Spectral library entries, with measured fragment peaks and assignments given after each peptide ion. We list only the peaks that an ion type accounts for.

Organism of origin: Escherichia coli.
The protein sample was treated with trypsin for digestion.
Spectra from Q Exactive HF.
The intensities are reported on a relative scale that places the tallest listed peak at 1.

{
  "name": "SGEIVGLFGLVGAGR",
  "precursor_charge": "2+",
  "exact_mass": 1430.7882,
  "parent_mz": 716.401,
  "mass": [102.056, 120.082, 175.122, 228.134, 274.106, 359.193, 360.198, 387.187, 459.268, 629.372, 776.440, 946.546, 1045.614],
  "i": [0.35, 0.47, 0.17, 0.11, 0.98, 0.17, 0.26, 0.43, 0.17, 0.42, 0.54, 1.00, 0.50],
  "label": ["immonium E", "immonium F", "y1", "internal-VGA", "b3", "a4", "y4", "b4", "y5", "y7", "y8", "y10", "y11"]
}
Conf.: confident, 99%

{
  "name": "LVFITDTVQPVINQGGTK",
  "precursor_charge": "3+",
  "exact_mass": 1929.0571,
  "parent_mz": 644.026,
  "mass": [169.134, 185.163, 197.128, 201.123, 213.157, 228.134, 261.159, 360.228, 362.203, 457.258, 490.263, 512.281, 604.304, 717.388, 772.425, 790.433, 816.455, 871.493, 896.487, 913.509, 1024.542, 1041.565],
  "i": [0.16, 0.42, 0.11, 0.06, 0.31, 0.07, 0.07, 0.18, 0.09, 0.33, 0.06, 0.19, 0.28, 0.40, 0.15, 0.17, 0.12, 0.06, 0.05, 1.00, 0.15, 0.08],
  "label": ["internal-PV-CO", "a2", "internal-PV", "internal-TV", "b2", "internal-VQ", "internal-FI", "b3", "y4", "y9 2+", "y5", "y10-H2O 2+", "y6", "y7", "b7-H2O", "b7", "y8", "b8-H2O", "y9-NH3", "y9", "y10-NH3", "y10"]
}
Conf.: confident, 99%